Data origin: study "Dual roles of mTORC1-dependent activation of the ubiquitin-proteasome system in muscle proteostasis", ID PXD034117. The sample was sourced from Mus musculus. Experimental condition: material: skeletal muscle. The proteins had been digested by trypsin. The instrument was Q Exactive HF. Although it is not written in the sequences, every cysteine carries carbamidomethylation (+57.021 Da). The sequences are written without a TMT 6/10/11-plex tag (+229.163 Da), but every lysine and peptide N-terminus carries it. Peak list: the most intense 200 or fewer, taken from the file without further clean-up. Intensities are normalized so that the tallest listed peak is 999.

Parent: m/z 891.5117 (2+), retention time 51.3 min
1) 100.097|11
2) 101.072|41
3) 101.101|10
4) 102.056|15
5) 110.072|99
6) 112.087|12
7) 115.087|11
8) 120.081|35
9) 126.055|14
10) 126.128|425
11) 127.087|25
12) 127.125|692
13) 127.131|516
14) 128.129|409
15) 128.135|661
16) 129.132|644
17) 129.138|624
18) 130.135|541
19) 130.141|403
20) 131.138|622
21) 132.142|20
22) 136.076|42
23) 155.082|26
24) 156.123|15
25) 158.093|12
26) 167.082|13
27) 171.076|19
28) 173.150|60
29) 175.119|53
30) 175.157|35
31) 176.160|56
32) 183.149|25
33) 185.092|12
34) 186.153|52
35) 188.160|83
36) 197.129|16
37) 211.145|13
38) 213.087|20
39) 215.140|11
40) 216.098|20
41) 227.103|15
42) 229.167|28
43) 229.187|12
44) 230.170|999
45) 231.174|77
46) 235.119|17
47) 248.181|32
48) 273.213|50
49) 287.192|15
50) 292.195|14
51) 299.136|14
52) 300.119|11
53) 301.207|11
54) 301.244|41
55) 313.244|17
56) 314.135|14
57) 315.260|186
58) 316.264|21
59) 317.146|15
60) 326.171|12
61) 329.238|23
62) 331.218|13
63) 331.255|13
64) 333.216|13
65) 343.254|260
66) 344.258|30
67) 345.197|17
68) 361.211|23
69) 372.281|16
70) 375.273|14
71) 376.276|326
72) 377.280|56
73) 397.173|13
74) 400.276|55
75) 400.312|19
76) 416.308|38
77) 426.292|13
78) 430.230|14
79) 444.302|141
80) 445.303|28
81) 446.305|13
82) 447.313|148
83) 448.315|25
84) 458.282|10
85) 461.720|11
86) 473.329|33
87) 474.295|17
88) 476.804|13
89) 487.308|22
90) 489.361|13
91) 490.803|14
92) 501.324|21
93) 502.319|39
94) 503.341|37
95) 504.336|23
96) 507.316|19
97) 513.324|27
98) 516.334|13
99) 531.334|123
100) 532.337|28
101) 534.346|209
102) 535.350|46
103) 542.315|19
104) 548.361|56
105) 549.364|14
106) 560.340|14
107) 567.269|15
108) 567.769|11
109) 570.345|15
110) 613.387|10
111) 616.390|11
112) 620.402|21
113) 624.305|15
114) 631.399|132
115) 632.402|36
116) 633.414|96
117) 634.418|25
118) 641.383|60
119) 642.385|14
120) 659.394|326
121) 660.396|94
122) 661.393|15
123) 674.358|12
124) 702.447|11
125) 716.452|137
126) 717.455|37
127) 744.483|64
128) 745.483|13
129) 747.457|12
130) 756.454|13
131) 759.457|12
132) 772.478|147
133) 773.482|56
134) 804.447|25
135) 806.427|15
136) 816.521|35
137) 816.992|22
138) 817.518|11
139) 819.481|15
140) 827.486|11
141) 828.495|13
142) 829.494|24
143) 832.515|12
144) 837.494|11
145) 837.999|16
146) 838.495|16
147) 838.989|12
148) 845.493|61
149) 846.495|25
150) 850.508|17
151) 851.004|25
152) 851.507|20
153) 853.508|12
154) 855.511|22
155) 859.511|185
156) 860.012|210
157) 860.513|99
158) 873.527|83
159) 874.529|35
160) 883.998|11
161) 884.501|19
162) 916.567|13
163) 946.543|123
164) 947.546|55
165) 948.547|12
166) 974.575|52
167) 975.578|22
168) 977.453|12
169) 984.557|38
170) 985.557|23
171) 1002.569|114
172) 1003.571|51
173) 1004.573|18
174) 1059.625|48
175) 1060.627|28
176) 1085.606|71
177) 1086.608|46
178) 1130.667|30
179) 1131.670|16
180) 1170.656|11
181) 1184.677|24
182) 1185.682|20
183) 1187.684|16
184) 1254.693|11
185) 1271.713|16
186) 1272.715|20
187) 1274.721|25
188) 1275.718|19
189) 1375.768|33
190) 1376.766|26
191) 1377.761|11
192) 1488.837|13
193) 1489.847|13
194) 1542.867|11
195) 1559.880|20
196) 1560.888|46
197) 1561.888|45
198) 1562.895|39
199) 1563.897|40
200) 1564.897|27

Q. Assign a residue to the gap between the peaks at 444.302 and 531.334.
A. Between the peaks lies a gap of 87.032, matching serine (S), for which the residue mass is 87.032.

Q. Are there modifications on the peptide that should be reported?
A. Yes, it bears oxidation on M8.

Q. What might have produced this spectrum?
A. LTSQITEM[Oxidation]VSAK
Probability correct: 99%
Other contenders: none

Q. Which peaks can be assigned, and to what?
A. whole tag 230.170 | reporter 127.125 | reporter 128.135 | reporter 129.132 | reporter 129.138 | reporter 131.138 | reporter 130.135 | reporter 127.131 | reporter 126.128 | reporter 128.129 | reporter 130.141 | y1 376.276 | b4 659.394 | b1 343.254 | parent-CH4SO 2+ 13C 860.012 | y3 534.346 | a1 315.260 | parent-CH4SO 2+ 859.511 | y2 447.313 | b5 772.478 | b2 444.302 | y5-CH4SO 716.452 | a4 631.399 | b3 531.334 | y7-CH4SO 946.543 | b7 1002.569 | parent-CH4SO 2+ 13C2 860.513 | y4 633.414 | b4 13C 660.396 | b6 873.527 | whole tag 13C 231.174 | b8-CH4SO 1085.606 | a5 744.483 | y6-CH4SO 845.493 | b4-H2O 641.383 | y1 13C 377.280 | b5 13C 773.482 | y7-CH4SO 13C 947.546 | a7 974.575 | b7 13C 1003.571 | y8-CH4SO 1059.625 | y3 13C 535.350 | b8-CH4SO 13C 1086.608 | immonium Q 101.072 | b7-H2O 984.557 | a2 416.308 | y5-CH4SO 13C 717.455 | a3 503.341 | a4 13C 632.402 | b6 13C 874.529 | y11-CH4SO 1375.768 | b1 13C 344.258 | b3 13C 532.337 | b2 13C 445.303 | y8-CH4SO 13C 1060.627 | b3-H2O 513.324 | y11-CH4SO 13C 1376.766 | y2 13C 448.315 | y4 13C 634.418 | y10-CH4SO 1274.721 | y6-CH4SO 13C 846.495 | b9-CH4SO 1184.677 | b7-H2O 13C 985.557 | a7 13C 975.578 | b6-H2O 855.511 | a1 13C 316.264 | reporter 13C 132.142 | b9-CH4SO 13C 1185.682 | b10-CH4SO 13C 1272.715 | y10-CH4SO 13C 1275.718 | b7 13C2 1004.573 | b10-CH4SO 1271.713 | y9-CH4SO 1187.684 | int. TSQ 317.146 | immonium E 102.056 | b4-H2O 13C 642.385 | int. TSQ-H2O 299.136 | int. TSQI 430.230 | y3-H2O 516.334 | a5 13C 745.483 | b2-H2O 426.292 | b2 13C2 446.305 | y7-CH4SO 13C2 948.547 | y11-CH4SO 13C2 1377.761 | y4-NH3 616.390

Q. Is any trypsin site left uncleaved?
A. No.